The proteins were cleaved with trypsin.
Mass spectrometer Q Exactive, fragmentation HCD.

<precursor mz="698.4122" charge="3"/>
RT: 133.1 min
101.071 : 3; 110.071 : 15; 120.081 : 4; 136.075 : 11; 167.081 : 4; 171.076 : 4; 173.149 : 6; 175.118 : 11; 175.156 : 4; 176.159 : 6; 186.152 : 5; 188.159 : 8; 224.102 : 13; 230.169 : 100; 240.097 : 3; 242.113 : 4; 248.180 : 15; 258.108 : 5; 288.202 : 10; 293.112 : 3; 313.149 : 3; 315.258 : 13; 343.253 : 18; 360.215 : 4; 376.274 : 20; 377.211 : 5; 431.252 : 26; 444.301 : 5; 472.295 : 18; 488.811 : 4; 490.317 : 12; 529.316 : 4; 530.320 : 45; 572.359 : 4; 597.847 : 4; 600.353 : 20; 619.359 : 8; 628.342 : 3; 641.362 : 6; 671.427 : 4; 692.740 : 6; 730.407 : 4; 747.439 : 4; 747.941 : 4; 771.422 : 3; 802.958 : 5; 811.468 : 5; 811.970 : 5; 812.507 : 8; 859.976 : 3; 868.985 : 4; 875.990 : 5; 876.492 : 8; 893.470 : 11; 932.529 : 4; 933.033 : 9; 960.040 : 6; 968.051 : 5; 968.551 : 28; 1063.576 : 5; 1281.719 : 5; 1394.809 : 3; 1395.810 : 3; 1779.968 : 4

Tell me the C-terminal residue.
Lysine, K.

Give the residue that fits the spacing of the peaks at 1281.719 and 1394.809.
The spacing comes out at 113.090. That corresponds to leucine or isoleucine (L/I), residue mass 113.084.

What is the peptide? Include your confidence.
(+229.16)-LEQVLSSMK(+229.16)ENK(+229.16)
Estimated confidence: near certain, 99%

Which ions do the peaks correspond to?
y1 376.274
y2 490.317
y3 619.359
y4(2+) 488.811
y6(2+) 597.847
y7 1281.719
y7(2+) 641.362
y8 1394.809
y9(2+) 747.439
y10(2+) 811.468
y11(2+) 875.990
b1 343.253
b2 472.295
b3 600.353
b5 812.507
y10-NH3(2+) 802.958
b7-H2O 968.551
a1 315.258
a2 444.301
a3 572.359
precursor-NH3(3+) 692.740
imm Q 101.071
whole tag 230.169
y9(2+) isotope 747.941
y10(2+) isotope 811.970
y11(2+) isotope 876.492
y8 isotope 1395.810

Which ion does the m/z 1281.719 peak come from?
m/z 1281.719 is labelled y7, which refers to the last 7 residues (SSMKENK), charge 1+.

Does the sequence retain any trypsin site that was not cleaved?
1 skipped, after K9.